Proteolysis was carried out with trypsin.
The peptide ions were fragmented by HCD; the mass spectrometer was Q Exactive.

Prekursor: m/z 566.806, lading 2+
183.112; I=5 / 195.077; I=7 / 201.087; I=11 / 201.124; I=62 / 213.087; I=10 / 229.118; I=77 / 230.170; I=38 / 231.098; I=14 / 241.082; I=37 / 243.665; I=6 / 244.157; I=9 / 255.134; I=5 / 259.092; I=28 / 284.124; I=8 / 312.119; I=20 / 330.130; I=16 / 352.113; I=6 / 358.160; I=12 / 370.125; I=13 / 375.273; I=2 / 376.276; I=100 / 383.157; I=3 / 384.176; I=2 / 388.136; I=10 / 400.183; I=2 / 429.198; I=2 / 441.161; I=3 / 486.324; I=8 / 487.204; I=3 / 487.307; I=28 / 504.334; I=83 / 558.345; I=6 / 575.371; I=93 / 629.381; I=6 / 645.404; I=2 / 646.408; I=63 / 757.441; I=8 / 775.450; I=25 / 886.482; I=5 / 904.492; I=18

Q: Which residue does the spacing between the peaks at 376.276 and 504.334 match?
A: Gap of 128.058 observed, consistent with residue mass 128.059 for glutamine (Q).

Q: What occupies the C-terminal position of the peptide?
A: Lysine (K)

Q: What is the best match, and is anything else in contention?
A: VEEEAAQK[+229.1629]
Posterior probability: 99%

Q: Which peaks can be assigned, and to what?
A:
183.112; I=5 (?) / 195.077; I=7 (?) / 201.087; I=11 (EA internal) / 201.124; I=62 (a2) / 213.087; I=10 (?) / 229.118; I=77 (b2) / 230.170; I=38 (cleaved tag) / 231.098; I=14 (EE-28 internal) / 241.082; I=37 (EE-18 internal) / 243.665; I=6 (?) / 244.157; I=9 (?) / 255.134; I=5 (?) / 259.092; I=28 (EE internal) / 284.124; I=8 (?) / 312.119; I=20 (EEA-18 internal) / 330.130; I=16 (EEA internal) / 352.113; I=6 (?) / 358.160; I=12 (b3) / 370.125; I=13 (EEE-18 internal) / 375.273; I=2 (?) / 376.276; I=100 (y1) / 383.157; I=3 (?) / 384.176; I=2 (?) / 388.136; I=10 (EEE internal) / 400.183; I=2 (EAAQ internal) / 429.198; I=2 (?) / 441.161; I=3 (?) / 486.324; I=8 (y2-18) / 487.204; I=3 (b4) / 487.307; I=28 (y2-17) / 504.334; I=83 (y2) / 558.345; I=6 (y3-17) / 575.371; I=93 (y3) / 629.381; I=6 (y4-17) / 645.404; I=2 (?) / 646.408; I=63 (y4) / 757.441; I=8 (y5-18) / 775.450; I=25 (y5) / 886.482; I=5 (y6-18) / 904.492; I=18 (y6)

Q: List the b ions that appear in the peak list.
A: b2, b3 and b4.